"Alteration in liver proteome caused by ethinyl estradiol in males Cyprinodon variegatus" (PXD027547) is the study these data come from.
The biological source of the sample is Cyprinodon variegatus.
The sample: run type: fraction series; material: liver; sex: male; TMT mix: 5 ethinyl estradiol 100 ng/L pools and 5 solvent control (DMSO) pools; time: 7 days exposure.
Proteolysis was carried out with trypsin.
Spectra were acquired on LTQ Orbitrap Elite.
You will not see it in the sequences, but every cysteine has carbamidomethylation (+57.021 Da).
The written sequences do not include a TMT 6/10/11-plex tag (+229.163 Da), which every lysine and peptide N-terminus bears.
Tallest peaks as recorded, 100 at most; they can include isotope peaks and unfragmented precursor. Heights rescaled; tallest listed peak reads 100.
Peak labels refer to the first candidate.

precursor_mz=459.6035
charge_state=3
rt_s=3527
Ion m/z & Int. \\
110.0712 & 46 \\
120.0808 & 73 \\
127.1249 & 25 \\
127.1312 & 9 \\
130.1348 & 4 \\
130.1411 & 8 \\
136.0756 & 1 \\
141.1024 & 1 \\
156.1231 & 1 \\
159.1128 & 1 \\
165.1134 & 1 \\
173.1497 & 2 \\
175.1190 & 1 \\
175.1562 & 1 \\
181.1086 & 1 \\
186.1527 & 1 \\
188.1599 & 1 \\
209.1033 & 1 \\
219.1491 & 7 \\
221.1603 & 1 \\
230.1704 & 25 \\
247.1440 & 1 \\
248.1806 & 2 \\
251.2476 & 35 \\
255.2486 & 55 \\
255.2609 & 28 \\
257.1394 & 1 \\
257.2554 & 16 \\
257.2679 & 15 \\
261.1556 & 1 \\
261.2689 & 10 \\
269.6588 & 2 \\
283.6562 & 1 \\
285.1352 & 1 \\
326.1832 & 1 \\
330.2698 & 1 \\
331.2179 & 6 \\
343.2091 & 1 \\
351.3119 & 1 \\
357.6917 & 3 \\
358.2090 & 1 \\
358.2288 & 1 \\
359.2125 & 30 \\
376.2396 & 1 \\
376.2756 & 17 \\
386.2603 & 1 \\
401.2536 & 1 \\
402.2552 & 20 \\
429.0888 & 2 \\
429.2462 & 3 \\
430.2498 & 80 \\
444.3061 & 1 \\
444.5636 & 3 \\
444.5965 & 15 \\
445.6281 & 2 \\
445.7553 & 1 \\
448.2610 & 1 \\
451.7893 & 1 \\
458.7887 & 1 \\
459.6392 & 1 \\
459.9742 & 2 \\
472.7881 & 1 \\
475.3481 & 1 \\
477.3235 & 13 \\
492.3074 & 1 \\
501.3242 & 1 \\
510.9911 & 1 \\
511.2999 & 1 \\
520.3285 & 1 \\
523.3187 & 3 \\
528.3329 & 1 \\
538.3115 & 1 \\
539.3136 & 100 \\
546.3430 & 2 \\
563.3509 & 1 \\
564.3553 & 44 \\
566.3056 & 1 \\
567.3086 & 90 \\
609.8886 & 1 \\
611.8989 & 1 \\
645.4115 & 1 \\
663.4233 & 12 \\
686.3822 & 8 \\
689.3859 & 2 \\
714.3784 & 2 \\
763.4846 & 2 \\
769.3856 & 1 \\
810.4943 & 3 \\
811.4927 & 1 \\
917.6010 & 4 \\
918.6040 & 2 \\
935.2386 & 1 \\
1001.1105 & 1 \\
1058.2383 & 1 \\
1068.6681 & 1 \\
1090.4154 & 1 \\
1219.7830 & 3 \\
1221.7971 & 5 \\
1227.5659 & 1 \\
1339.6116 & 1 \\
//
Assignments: 376.28 y1 +K, 477.32 y2 +T, 564.36 y3 +S, 663.42 y4 +V, 810.49 y5 +F, 359.21 b1 +E, 430.25 b2 +A, 567.31 b3 +H, 714.38 b4 +F, 357.69 b4²⁺, 546.34 y3-H2O, 645.41 y4-H2O, 331.22 a1, 402.26 a2, 539.31 a3, 686.38 a4, 181.11 int(AH-CO), 209.10 int(AH), 219.15 int(FV-CO), 247.14 int(FV), 257.14 int(HF-CO), 285.14 int(HF), 110.07 imm. H, 120.08 imm. F, 230.17 intact tag, 127.12 tag reporter, 127.13 tag reporter, 130.13 tag reporter, 130.14 tag reporter, 811.49 y5+i
Top hit: EAHFVSTK - 0.99
Formula: C57[13C]8H103N13[15N]2O17
Calculated mass: 1375.7865 Da
Share of listed intensity explained: 72%
Cleavages seen: 7 of 7
Protein: Large ribosomal subunit protein eL21 (A0A3Q2CLZ0)
Measured neutral mass: 1375.789 Da
Residues the ladder does not order: none